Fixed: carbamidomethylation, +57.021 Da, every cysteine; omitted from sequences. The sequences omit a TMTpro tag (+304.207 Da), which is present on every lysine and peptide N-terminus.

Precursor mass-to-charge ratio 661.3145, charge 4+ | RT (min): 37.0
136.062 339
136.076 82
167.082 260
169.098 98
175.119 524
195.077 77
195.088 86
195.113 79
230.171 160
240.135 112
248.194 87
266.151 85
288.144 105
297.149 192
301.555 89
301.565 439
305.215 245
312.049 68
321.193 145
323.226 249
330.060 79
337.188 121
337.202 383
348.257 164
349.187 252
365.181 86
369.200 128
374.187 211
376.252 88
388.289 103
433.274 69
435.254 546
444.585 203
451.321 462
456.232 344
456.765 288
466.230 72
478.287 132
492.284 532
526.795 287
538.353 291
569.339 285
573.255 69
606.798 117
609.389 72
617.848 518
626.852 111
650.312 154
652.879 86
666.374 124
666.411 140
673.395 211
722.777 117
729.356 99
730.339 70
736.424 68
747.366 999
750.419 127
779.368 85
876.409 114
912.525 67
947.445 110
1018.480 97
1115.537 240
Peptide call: RPDAPAAS(ph)LS(ph)PPAAEPGHSGHR - 99%
PTMs: phosphorylation on S8 and phosphorylation on S10; Elemental formula: C100[13C]7H171N33[15N]2O39P2; Monoisotopic mass: 2641.2124 Da; Precursor mass error: +6.2 ppm; Intensity explained: 51%; Bonds covered: 14 of 21; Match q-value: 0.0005; Measured neutral mass: 2641.229 Da; Order taken from the database: R1-D3, A4-A6, S8-S10, G20-H21
Labelled peaks: internal-AP at 169.098 | y1 at 175.119 | internal-GH at 195.088 | internal-PP at 195.113 | internal-APA at 240.135 | internal-PPA at 266.151 | y5-18(2+) at 288.144 | y5(2+) at 297.149 | whole tag at 305.215 | internal-PPAA at 337.188 | b3(2+) at 337.202 | y7-18(2+) at 365.181 | y3 at 369.200 | y7(2+) at 374.187 | y4 at 456.232 | b6(2+) at 456.765 | internal-PPAAE at 466.230 | b7(2+) at 492.284 | b8-98(2+) at 526.795 | internal-PGHSGH at 573.255 | y12(2+) at 606.798 | y6 at 650.312 | b3 at 673.395 | y7-18 at 729.356 | y7-17 at 730.339 | y7 at 747.366 | y8 at 876.409 | b6 at 912.525 | y9 at 947.445 | y10 at 1018.480 | y11 at 1115.537

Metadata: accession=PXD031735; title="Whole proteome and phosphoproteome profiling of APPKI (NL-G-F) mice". The sample was prepared from Mus musculus. Sample details: material: brain. Digestion: trypsin. The instrument in this experiment was Q Exactive HF; ions were fragmented by HCD.